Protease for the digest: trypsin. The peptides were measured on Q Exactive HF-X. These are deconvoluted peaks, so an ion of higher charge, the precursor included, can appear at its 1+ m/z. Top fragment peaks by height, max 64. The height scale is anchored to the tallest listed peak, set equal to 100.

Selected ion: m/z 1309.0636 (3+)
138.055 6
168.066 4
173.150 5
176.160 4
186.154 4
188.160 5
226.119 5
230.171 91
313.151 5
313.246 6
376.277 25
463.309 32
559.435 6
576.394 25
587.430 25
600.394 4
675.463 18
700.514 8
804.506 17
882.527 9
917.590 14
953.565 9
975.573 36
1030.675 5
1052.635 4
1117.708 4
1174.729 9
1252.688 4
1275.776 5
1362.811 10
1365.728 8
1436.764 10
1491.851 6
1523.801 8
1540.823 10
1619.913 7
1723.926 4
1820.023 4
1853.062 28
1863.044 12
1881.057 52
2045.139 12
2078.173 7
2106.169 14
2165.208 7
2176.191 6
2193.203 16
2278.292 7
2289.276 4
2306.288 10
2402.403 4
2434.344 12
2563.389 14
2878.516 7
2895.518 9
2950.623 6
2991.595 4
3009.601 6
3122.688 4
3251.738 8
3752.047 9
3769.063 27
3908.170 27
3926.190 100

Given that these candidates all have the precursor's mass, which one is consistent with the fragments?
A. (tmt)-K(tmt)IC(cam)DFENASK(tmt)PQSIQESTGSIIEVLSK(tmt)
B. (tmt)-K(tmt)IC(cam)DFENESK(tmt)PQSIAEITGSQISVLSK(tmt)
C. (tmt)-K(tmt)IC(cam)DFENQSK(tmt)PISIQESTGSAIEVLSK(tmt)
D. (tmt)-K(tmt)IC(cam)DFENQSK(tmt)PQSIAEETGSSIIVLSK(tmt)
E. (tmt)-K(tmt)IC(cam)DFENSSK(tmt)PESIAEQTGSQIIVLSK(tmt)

The answer is A, (tmt)-K(tmt)IC(cam)DFENASK(tmt)PQSIQESTGSIIEVLSK(tmt).

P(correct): 99%
Fragment assignments: 226.119 (PQ internal); 230.171 (whole tag); 313.151 (PQS internal); 376.277 (y1); 463.309 (y2); 559.435 (a1); 576.394 (y3); 587.430 (b1); 675.463 (y4); 700.514 (b2); 804.506 (y5); 917.590 (y6); 975.573 (b4); 1030.675 (y7); 1117.708 (y8); 1174.729 (y9); 1275.776 (y10); 1362.811 (y11); 1365.728 (b7); 1436.764 (b8); 1491.851 (y12); 1523.801 (b9); 1619.913 (y13); 1820.023 (y15); 1853.062 (a10); 1863.044 (b10-H2O); 1881.057 (b10); 2045.139 (y17); 2078.173 (a12); 2106.169 (b12); 2165.208 (a13); 2176.191 (b13-NH3); 2193.203 (b13); 2278.292 (a14); 2289.276 (b14-NH3); 2306.288 (b14); 2402.403 (y18); 2434.344 (b15); 2563.389 (b16); 2878.516 (b20-NH3); 2895.518 (b20); 2950.623 (y23); 2991.595 (b21-NH3)